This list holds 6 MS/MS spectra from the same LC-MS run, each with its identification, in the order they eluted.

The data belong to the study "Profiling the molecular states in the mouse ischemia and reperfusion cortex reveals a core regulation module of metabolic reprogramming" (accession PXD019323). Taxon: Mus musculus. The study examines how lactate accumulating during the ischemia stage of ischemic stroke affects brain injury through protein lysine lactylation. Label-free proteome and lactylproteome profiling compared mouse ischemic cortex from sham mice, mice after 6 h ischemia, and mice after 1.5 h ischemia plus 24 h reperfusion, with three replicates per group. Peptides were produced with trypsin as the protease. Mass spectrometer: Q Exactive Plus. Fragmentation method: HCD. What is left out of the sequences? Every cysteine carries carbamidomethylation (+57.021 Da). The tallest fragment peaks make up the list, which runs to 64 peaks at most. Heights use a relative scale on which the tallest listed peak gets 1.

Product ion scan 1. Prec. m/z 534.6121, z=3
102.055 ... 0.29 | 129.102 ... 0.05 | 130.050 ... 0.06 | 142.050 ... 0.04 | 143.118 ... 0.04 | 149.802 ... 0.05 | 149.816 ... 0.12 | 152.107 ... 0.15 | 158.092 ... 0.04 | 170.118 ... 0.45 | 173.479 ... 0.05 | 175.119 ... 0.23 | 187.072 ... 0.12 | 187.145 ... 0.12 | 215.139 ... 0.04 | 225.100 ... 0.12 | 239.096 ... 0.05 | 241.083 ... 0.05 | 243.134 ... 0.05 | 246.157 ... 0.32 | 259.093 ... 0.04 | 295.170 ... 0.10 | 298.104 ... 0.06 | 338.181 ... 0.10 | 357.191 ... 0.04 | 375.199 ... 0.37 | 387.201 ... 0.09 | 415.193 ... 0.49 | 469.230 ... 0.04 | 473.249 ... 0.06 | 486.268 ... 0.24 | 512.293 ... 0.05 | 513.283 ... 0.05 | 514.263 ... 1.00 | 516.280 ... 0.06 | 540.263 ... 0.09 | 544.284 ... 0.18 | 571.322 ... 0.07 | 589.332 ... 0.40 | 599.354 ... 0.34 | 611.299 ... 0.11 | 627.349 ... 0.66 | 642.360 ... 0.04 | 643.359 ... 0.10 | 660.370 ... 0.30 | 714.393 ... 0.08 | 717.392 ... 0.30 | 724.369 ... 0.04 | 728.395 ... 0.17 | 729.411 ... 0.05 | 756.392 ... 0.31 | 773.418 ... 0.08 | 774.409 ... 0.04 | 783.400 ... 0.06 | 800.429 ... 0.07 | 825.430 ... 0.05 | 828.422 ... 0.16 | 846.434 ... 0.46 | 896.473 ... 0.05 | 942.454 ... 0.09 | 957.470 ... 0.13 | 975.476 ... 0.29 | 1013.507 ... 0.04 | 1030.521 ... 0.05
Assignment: REEVLEEGAK(hib)EAR
Conf.: 0.90
Alternative assignments: -
Share of listed intensity explained: 72% | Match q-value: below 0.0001
Peak assignments:
| m/z | ion |
|---|---|
| 514.26 | b4 |
| 627.35 | b5 |
| 415.19 | b3 |
| 846.43 | y7 |
| 589.33 | y4 |
| 375.20 | y3 |
| 599.35 | a5 |
| 246.16 | y2 |
| 756.39 | b6 |
| 660.37 | y5 |
| 717.39 | y6 |
| 102.06 | immonium E |
| 975.48 | y8 |
| 486.27 | a4 |
| 175.12 | y1 |
| 728.40 | a6 |
| 828.42 | y7-H2O |
| 957.47 | y8-H2O |
| 187.07 | internal EG |
| 295.17 | y4^2 |
| 942.45 | b8 |
| 387.20 | a3 |
| 571.32 | y4-H2O |
| 243.13 | internal LE |
| 241.08 | internal EE-H2O |
| 259.09 | internal EE |
| 357.19 | y3-H2O |
| 158.09 | y1-NH3 |
| 642.36 | y5-H2O |
| 215.14 | internal LE-CO |

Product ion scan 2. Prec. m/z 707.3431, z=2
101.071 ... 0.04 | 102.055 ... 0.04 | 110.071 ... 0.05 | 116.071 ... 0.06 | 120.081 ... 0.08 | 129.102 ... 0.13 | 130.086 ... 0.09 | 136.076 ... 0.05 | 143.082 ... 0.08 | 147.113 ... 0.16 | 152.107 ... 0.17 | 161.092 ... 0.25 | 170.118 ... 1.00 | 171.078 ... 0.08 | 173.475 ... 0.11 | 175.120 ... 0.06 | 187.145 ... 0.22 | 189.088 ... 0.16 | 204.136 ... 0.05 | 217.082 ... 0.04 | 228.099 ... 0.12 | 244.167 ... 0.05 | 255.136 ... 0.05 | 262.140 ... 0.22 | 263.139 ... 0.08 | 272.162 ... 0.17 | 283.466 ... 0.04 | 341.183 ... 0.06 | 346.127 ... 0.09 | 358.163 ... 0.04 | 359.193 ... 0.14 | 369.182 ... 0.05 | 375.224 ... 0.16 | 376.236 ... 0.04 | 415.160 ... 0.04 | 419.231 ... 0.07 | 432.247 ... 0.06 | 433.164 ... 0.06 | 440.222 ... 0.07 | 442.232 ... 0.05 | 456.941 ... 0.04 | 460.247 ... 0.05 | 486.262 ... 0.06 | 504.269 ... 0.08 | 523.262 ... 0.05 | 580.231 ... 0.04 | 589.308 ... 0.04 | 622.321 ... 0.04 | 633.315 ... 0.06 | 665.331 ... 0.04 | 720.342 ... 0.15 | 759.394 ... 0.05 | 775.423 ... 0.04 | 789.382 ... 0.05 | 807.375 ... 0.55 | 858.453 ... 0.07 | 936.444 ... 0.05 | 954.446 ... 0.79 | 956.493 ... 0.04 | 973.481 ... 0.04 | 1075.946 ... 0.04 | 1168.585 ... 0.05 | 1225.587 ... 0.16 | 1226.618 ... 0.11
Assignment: TSGK(hib)FSSEELDK
Conf.: 0.90
Alternative assignments: -
Share of listed intensity explained: 59% | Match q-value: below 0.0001
Peak assignments:
| m/z | ion |
|---|---|
| 954.45 | y8 |
| 807.38 | y7 |
| 161.09 | a2 |
| 262.14 | y2 |
| 272.16 | internal GK(hib) |
| 147.11 | y1 |
| 375.22 | y3 |
| 189.09 | b2 |
| 1225.59 | y10 |
| 720.34 | y6 |
| 359.19 | internal SGK(hib) |
| 129.10 | y1-H2O |
| 228.10 | b3-H2O |
| 130.09 | y1-NH3 |
| 346.13 | internal SEE |
| 120.08 | immonium F |
| 171.08 | b2-H2O |
| 504.27 | y4 |
| 419.23 | internal GK(hib)F |
| 341.18 | internal SGK(hib)-H2O |
| 633.32 | y5 |
| 486.26 | y4-H2O |
| 432.25 | a4 |
| 460.25 | b4 |
| 936.44 | y8-H2O |
| 244.17 | internal GK(hib)-CO |
| 442.23 | b4-H2O |
| 1168.59 | y9 |
| 589.31 | b5-H2O |
| 102.06 | immonium E |
| 358.16 | internal ELD |
| 217.08 | internal SE |

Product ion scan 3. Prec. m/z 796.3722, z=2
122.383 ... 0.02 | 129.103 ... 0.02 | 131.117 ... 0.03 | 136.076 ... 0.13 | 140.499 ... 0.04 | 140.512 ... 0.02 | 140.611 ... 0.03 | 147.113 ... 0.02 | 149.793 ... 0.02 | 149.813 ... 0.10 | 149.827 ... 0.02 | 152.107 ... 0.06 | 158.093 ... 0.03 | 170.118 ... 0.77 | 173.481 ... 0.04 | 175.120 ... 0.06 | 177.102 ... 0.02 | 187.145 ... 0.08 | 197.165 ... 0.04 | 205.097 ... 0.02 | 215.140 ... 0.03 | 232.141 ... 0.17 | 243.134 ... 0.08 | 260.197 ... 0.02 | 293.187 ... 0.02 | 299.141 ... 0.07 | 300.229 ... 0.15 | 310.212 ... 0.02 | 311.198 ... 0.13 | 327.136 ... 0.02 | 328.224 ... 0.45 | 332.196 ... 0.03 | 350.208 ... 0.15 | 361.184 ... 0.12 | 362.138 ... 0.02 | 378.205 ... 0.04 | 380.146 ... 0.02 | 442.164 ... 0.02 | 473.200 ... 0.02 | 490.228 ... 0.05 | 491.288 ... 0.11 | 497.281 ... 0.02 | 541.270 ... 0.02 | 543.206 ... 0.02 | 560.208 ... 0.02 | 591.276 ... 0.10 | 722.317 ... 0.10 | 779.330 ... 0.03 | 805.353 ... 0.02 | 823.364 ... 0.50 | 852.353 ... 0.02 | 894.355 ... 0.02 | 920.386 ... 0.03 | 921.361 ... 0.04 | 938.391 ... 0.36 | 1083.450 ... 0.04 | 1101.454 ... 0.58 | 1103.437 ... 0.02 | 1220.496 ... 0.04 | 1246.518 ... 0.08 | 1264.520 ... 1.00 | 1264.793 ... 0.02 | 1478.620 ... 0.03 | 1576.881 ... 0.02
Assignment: LK(hib)YYDTMTEEGR
Conf.: 0.90
Alternative assignments: -
Share of listed intensity explained: 73% | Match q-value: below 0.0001
Peak assignments:
| m/z | ion |
|---|---|
| 1264.52 | y10 |
| 1101.45 | y9 |
| 823.36 | y7 |
| 328.22 | b2 |
| 938.39 | y8 |
| 232.14 | y2 |
| 350.21 | internal K(hib)Y-CO |
| 300.23 | a2 |
| 311.20 | b2-NH3 |
| 136.08 | immonium Y |
| 361.18 | y3 |
| 491.29 | b3 |
| 591.28 | y5 |
| 722.32 | y6 |
| 1246.52 | y10-H2O |
| 299.14 | internal YY-CO |
| 175.12 | y1 |
| 490.23 | y4 |
| 1083.45 | y9-H2O |
| 921.36 | y8-NH3 |
| 378.21 | internal K(hib)Y |
| 920.39 | y8-H2O |
| 158.09 | y1-NH3 |
| 327.14 | internal YY |
| 541.27 | internal K(hib)YY |
| 380.15 | internal YDT |
| 442.16 | internal YYD |
| 310.21 | b2-H2O |
| 805.35 | y7-H2O |
| 473.20 | y4-NH3 |
| 362.14 | internal MTE |

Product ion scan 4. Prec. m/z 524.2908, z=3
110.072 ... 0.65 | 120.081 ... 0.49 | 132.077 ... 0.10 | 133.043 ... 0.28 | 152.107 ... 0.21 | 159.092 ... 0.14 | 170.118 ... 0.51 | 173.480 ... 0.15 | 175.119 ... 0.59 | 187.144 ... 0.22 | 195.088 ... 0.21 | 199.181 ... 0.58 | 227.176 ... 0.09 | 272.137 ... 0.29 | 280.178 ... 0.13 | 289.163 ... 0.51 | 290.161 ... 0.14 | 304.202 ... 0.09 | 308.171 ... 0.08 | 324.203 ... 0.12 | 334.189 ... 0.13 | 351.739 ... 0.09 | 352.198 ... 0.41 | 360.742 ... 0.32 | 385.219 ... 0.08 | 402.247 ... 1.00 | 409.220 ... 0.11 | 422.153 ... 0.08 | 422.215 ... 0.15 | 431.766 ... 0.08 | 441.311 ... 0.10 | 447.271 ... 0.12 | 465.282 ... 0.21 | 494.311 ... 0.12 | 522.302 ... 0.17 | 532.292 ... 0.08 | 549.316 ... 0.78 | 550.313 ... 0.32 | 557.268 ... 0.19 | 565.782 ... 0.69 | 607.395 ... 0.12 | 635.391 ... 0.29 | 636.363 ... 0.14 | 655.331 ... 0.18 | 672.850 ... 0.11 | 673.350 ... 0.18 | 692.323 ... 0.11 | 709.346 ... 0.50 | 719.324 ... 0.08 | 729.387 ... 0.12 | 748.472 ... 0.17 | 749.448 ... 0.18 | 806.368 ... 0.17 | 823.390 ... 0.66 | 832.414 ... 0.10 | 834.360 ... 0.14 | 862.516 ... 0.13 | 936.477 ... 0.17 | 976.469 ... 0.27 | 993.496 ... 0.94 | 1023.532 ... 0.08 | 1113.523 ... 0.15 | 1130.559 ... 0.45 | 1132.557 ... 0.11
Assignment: ILK(hib)HGINCFINR
Conf.: 0.90
Alternative assignments: -
Share of listed intensity explained: 77% | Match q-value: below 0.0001
Peak assignments:
| m/z | ion |
|---|---|
| 402.25 | y3 |
| 993.50 | y8 |
| 549.32 | y4 |
| 565.78 | y9^2 |
| 823.39 | y6 |
| 110.07 | immonium H |
| 175.12 | y1 |
| 199.18 | a2 |
| 289.16 | y2 |
| 709.35 | y5 |
| 120.08 | immonium F |
| 1130.56 | y9 |
| 352.20 | internal K(hib)H |
| 635.39 | b5 |
| 272.14 | y2-NH3 |
| 133.04 | immonium C(cam) |
| 976.47 | y8-NH3 |
| 465.28 | internal LK(hib)H |
| 195.09 | internal HG |
| 557.27 | y9-NH3^2 |
| 673.35 | y10^2 isotope |
| 806.37 | y6-NH3 |
| 936.48 | y7 |
| 522.30 | internal LK(hib)HG |
| 748.47 | b6 |
| 422.22 | internal HGIN |
| 1113.52 | y9-NH3 |
| 862.52 | b7 |
| 607.40 | a5 |
| 324.20 | internal K(hib)H-CO |
| 729.39 | y11^2 |
| 692.32 | y5-NH3 |
| 672.85 | y10^2 |
| 409.22 | internal K(hib)HG |
| 441.31 | b3 |
| 227.18 | b2 |
| 385.22 | y3-NH3 |
| 422.15 | internal NCF |
| 431.77 | b7^2 |
| 532.29 | y4-NH3 |
| 308.17 | internal HGI |

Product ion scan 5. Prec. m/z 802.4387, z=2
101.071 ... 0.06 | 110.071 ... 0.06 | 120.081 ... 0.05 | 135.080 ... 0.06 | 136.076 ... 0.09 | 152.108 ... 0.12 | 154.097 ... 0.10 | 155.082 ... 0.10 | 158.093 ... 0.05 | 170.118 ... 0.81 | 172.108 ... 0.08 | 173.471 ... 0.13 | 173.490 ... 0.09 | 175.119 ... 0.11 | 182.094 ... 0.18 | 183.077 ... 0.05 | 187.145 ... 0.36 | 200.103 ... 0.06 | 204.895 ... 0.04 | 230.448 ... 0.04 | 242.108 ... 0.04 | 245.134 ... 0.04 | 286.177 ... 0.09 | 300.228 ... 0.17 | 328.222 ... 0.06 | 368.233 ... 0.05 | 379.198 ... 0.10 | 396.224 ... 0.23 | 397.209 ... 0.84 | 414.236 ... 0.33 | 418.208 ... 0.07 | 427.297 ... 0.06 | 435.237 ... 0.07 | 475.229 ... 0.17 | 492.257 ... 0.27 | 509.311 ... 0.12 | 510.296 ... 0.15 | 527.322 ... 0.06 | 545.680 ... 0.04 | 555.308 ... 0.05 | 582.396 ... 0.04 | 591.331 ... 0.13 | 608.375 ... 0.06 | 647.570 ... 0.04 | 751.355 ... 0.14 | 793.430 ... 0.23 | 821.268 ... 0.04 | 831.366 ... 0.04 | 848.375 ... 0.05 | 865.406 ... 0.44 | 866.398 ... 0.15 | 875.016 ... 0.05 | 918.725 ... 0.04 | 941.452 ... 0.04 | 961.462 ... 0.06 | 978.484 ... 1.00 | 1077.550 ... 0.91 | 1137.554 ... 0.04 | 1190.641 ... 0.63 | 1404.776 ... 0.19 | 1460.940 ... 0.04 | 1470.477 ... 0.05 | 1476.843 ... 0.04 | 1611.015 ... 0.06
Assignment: QAK(hib)LVLNCVGPYR
Conf.: 0.90
Alternative assignments: -
Share of listed intensity explained: 71% | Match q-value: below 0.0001
Peak assignments:
| m/z | ion |
|---|---|
| 978.48 | y8 |
| 1077.55 | y9 |
| 397.21 | b3-NH3 |
| 1190.64 | y10 |
| 865.41 | y7 |
| 414.24 | b3 |
| 492.26 | y4 |
| 396.22 | b3-H2O |
| 793.43 | parent-H2O^2 |
| 1404.78 | y11 |
| 182.09 | b2-H2O |
| 475.23 | y4-NH3 |
| 300.23 | internal K(hib)L-CO |
| 510.30 | b4-NH3 |
| 751.36 | y6 |
| 591.33 | y5 |
| 509.31 | b4-H2O |
| 175.12 | y1 |
| 155.08 | internal GP |
| 136.08 | immonium Y |
| 286.18 | internal AK(hib) |
| 172.11 | a2 |
| 435.24 | y3 |
| 418.21 | y3-NH3 |
| 200.10 | b2 |
| 608.38 | b5-H2O |
| 527.32 | b4 |
| 328.22 | internal K(hib)L |
| 961.46 | y8-NH3 |
| 101.07 | a1 |
| 158.09 | y1-NH3 |
| 183.08 | b2-NH3 |
| 848.38 | y7-NH3 |

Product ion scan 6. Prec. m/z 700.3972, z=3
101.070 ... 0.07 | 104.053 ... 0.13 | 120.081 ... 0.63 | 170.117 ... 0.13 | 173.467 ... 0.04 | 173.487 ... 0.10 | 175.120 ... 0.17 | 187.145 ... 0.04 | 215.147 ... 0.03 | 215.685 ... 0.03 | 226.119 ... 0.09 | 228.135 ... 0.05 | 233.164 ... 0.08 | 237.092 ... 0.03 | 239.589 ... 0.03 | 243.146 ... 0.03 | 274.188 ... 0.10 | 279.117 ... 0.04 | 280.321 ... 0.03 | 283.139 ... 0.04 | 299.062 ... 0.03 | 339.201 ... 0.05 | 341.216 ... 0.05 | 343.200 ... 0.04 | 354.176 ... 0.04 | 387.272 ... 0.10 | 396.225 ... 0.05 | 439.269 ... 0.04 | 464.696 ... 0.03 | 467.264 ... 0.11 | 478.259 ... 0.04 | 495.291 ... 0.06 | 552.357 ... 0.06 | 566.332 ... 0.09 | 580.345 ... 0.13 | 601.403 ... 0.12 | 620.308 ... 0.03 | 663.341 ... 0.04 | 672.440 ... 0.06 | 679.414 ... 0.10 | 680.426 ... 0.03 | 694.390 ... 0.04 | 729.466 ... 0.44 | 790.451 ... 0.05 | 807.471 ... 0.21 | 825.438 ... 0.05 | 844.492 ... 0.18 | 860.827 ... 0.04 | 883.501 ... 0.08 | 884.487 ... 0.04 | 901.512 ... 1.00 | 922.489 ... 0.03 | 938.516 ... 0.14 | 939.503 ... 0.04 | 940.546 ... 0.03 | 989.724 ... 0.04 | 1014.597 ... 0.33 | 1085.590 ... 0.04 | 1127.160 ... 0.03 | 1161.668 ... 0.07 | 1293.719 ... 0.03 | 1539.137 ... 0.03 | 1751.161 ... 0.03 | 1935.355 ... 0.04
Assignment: LAGPQLVQMFIGDGAK(hib)LVR
Conf.: 0.90
Alternative assignments: -
Share of listed intensity explained: 78% | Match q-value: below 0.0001
Peak assignments:
| m/z | ion |
|---|---|
| 901.51 | y8 |
| 120.08 | immonium F |
| 729.47 | y6 |
| 1014.60 | y9 |
| 807.47 | b8 |
| 844.49 | y7 |
| 175.12 | y1 |
| 938.52 | b9 |
| 104.05 | immonium M |
| 580.35 | b6 |
| 601.40 | y4 |
| 467.26 | b5 |
| 274.19 | y2 |
| 679.41 | b7 |
| 387.27 | y3 |
| 226.12 | internal PQ |
| 566.33 | internal PQLVQ |
| 883.50 | y8-H2O |
| 1161.67 | y10 |
| 101.07 | immonium Q |
| 672.44 | y5 |
| 228.14 | internal VQ |
| 396.23 | internal GPQL |
| 339.20 | b4 |
| 790.45 | b8-NH3 |
| 283.14 | internal GPQ |
| 279.12 | internal MF |
| 1085.59 | b10 |
| 694.39 | parent-H2O^3 |
| 343.20 | internal GAK(hib) |
| 439.27 | a5 |
| 354.18 | internal AGPQ |
| 884.49 | y8-NH3 |